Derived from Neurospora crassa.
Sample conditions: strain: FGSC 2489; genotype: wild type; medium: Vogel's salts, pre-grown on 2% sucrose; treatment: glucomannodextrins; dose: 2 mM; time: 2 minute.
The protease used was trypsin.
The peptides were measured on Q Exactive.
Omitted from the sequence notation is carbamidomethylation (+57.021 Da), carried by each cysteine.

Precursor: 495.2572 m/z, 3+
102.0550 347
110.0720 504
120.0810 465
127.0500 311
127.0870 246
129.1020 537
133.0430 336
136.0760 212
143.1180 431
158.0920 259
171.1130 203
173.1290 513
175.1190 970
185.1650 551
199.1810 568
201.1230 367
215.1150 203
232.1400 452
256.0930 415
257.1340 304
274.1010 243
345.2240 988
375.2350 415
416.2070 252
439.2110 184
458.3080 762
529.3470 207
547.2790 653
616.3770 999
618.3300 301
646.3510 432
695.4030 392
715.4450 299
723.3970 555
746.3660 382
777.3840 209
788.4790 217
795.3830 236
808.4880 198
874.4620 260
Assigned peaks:
- 175.1190: y1
- 232.1400: y2
- 345.2240: y3
- 458.3080: y4
- 439.2110: b4
- 795.3830: b8
- 158.0920: y1-17
- 215.1150: y2-17
- 110.0720: Imm-H
- 133.0430: Imm-C(cam)
Ranked matches:
  AMVHLGADACIIGR - firm
PTMs: only the fixed ones
Formula: C62H106N20O18S2
Calculated monoisotopic mass: 1482.7435 Da
Matched intensity: 30%
Cleavages seen: 6 of 13
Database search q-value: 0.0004
From protein: 2,4-dienoyl-CoA reductase [(3E)-enoyl-CoA-producing] (NCU07958, Q7S927)
Location: 39-52
Species: Neurospora crassa
Precursor neutral mass: 1482.750 Da